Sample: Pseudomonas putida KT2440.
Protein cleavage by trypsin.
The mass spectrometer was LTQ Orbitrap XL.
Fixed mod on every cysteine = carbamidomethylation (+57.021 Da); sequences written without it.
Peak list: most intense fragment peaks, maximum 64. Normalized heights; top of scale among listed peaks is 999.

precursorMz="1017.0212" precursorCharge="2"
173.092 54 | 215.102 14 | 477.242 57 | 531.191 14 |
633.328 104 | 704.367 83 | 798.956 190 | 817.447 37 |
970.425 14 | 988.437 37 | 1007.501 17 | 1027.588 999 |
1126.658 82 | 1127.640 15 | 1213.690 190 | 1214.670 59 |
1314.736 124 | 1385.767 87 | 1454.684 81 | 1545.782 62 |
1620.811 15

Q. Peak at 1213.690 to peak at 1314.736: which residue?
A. The interval measures 101.046 and matches threonine (T), residue mass 101.048.

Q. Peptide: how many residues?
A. It has 21 residues.

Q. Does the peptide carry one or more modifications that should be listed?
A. No modifications to list.

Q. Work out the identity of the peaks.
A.
1027.588 y11
1213.690 y13
1314.736 y14
633.328 y7
1385.767 y15
704.367 y8
1126.658 y12
477.242 y5
173.092 b2
817.447 y9
988.437 b10-H2O
215.102 int(VD)

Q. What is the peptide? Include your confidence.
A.
- TAVDTCATSVPILAGVGGSTR: high, 99%

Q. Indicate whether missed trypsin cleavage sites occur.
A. Zero missed sites.